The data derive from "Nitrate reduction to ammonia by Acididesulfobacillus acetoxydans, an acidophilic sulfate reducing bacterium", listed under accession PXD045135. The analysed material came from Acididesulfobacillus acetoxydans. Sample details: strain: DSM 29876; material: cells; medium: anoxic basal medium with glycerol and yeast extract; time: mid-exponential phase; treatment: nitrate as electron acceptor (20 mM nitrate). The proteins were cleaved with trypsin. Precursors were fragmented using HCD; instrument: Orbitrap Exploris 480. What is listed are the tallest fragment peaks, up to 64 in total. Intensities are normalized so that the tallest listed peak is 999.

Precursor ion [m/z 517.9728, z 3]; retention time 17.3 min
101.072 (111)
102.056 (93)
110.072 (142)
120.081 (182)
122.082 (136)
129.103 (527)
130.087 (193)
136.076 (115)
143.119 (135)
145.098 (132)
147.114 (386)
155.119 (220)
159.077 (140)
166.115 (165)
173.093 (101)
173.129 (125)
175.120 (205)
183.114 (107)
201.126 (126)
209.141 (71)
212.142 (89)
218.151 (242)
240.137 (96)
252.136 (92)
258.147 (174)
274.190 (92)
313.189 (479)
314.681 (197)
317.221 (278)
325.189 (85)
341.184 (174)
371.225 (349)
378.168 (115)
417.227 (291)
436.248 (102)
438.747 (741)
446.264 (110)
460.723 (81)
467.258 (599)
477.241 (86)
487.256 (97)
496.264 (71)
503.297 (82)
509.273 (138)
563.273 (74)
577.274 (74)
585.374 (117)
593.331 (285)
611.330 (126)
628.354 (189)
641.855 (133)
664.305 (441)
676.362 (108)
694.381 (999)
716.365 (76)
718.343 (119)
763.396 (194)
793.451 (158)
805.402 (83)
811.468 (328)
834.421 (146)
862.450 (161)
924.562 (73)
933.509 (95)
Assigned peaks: imm(E) at 102.056, y2++ at 166.115, y1 at 175.120, y5++ at 314.681, y6++ at 371.225, b5 at 585.374, y5-NH3 at 611.330, y5 at 628.354, y11++ at 641.855, b7-H2O at 793.451, b7 at 811.468, b8 at 924.562
Rank 1: IRTTLPELPAERR - secure
Mods: none
Chemical formula: C67H118N22O20
Calculated mass: 1550.8893 Da
Mass error: +4.7 ppm
Explained intensity: 17%
Cleavages seen: 6 of 12
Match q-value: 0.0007
From protein: Aspartyl/glutamyl-tRNA(Asn/Gln) amidotransferase subunit B (gatB, A0A8S0WQ50)
Protein positions: 298-310
Measured neutral mass: 1550.897 Da
Order not shown by the fragments: I1-R2, T3-L5, P6-E7, P9-E11